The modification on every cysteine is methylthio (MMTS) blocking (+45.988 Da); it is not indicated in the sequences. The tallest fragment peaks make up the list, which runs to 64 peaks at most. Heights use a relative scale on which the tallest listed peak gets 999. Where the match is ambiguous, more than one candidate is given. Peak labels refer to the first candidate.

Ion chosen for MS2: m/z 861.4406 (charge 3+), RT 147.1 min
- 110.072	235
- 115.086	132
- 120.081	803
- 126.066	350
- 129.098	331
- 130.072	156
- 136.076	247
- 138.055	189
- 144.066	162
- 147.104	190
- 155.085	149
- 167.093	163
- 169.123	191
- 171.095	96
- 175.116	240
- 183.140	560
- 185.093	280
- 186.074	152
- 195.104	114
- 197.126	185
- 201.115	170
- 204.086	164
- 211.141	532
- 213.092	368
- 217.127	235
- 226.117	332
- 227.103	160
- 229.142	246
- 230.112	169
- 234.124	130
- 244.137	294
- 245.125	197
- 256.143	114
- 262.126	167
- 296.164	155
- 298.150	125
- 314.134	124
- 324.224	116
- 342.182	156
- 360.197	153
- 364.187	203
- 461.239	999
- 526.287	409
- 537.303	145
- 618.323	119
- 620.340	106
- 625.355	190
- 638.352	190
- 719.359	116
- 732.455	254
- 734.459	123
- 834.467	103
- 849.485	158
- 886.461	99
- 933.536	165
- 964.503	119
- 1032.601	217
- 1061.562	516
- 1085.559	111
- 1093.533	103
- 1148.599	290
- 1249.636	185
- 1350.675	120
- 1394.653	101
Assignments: 120.08 -> immonium F; 136.08 -> immonium Y; 175.12 -> y1; 234.12 -> a2; 618.32 -> b5; 734.46 -> y6; 849.49 -> y7; 964.50 -> y8; 1061.56 -> y9; 1085.56 -> b10; 1148.60 -> y10; 1249.64 -> y11; 1350.68 -> y12
Proposed sequence: NFDKLPEALGFTTSPDDAYLVLR
Match confidence: probable
PTMs: none
Elemental formula: C118H180N28O37
Monoisotopic mass: 2581.3064 Da
Mass error: -2.5 ppm
Share of listed intensity explained: 22%
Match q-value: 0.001
Order not shown by the fragments: N1-L5, P6-G10, A18-L22

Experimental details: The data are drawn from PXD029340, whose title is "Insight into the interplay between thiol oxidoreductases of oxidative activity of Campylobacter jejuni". The sample is from Campylobacter jejuni subsp. jejuni 81116. Sample conditions: strain: 81116; genome: CP000814; material: cells; extract: periplasmic proteins (osmotic shock, TCA precipitation); medium: BHI with 5% fetal bovine serum; time: 16-18 h; setting: microaerobic, 37 °C. Proteolytic enzyme: trypsin. Instrument: Q Exactive.